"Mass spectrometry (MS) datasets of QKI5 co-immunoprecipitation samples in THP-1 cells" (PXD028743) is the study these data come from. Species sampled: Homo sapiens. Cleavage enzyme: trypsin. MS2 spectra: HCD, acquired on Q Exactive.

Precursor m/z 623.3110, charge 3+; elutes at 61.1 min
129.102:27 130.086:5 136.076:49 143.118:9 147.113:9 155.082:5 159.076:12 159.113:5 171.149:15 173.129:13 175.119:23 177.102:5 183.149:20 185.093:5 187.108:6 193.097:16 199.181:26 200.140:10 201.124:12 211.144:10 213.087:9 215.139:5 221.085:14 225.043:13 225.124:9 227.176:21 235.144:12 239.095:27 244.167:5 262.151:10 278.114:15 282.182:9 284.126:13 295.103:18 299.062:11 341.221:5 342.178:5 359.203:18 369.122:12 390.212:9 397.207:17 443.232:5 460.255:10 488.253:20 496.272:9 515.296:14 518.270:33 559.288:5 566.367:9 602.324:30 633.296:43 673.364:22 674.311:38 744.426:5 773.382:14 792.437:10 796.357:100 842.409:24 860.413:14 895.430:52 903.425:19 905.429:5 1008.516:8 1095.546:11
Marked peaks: 175.119 -> y1, 262.151 -> y2, 390.212 -> y3, 518.270 -> y4, 633.296 -> y5, 796.357 -> y6, 895.430 -> y7, 1008.516 -> y8, 1095.546 -> y9, 278.114 -> b2, 488.253 -> b4, 559.288 -> b5, 674.311 -> b6, 773.382 -> b7, 860.413 -> b8, 842.409 -> b8-H2O, 193.097 -> a1, 460.255 -> a4, 155.082 -> int. GP, 159.113 -> int. VS-CO, 173.129 -> int. SI-CO, 183.149 -> int. PI-CO, 187.108 -> int. VS, 201.124 -> int. SI, 211.144 -> int. PI, 282.182 -> int. PIA, 397.207 -> int. PIAD, 136.076 -> imm. Y
Candidate peptides:
1. [Carbamidomethyl]-YGPIADVSIVYDQQSR, likely